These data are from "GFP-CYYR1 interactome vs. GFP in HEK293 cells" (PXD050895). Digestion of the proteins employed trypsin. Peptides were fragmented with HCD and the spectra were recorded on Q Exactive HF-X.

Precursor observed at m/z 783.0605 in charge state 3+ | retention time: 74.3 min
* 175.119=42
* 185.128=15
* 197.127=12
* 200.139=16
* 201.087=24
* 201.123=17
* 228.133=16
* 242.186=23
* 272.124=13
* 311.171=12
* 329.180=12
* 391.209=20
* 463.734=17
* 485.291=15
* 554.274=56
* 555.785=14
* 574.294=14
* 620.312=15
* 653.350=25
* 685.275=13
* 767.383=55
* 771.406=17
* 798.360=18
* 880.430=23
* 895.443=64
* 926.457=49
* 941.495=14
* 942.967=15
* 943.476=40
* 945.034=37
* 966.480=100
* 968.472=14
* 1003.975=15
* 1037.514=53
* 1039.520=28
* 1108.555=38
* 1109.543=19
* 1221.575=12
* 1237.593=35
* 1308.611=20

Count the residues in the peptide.
Residues: 22.

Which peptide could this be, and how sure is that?
LKPDDSGVNIAEAAAQNVYCLR 99%

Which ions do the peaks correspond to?
ion	m/z
y1	175.119
y3	391.209
y4	554.274
y5	653.350
y6	767.383
y7	895.443
y8	966.480
y9	1037.514
y10	1108.555
y11	1237.593
b2	242.186
b9	926.457
b9^2	463.734
b11^2	555.785
b12^2	620.312
IA internal	185.128
NI-28 internal	200.139
AE internal	201.087
NI internal	228.133
AEA internal	272.124

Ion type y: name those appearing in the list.
y1, y3, y4, y5, y6, y7, y8, y9, y10 and y11.

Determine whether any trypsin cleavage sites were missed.
Zero missed sites.

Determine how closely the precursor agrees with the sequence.
The deviation from the calculated m/z of 783.0619 is -1.8 ppm.

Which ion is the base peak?
The peak at m/z 966.480 is y8: the last 8 residues (AQNVYCLR), charge 1+.